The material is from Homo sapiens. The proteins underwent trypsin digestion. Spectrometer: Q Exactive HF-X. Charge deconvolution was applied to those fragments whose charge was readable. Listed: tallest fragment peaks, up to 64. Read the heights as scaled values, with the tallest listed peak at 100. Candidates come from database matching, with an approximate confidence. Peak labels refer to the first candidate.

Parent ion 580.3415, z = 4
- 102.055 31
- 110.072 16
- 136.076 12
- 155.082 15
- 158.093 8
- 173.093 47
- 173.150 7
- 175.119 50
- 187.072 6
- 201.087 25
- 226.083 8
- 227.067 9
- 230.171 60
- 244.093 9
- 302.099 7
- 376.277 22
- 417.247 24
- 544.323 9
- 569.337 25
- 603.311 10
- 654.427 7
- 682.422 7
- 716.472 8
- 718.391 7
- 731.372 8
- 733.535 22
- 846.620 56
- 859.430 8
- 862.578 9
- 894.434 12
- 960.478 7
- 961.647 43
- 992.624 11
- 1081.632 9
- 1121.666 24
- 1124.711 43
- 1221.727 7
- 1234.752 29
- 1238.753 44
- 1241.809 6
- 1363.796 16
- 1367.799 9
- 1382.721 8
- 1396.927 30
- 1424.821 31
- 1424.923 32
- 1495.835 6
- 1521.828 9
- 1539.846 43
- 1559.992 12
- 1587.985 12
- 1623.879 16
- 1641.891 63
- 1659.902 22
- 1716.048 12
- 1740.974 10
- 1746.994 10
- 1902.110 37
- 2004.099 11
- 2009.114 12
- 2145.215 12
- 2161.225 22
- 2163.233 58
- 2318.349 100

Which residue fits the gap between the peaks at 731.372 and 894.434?
The distance between the peaks is 163.062, which fits the residue mass of tyrosine (Y), 163.063.

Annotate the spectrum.
- y1 +R, 175.12
- y3 +IE, 417.25
- y5 +AD, 603.31
- y6 +Q, 731.37
- y7 +Y, 894.43
- b2 +(+229.16)-K(+229.16)E, 716.47
- b6, 1424.92
- b7 +Y, 1587.99
- b8 +Q, 1716.05
- b10 +AD, 1902.11
- y1-NH3, 158.09
- a6, 1396.93
- a7, 1559.99
- prec, 2318.35
- E immonium, 102.06
- H immonium, 110.07
- Y immonium, 136.08
- whole tag, 230.17

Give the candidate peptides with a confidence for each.
(+229.16)-K(+229.16)ELK(+229.16)THYQADIER
Match confidence: 99%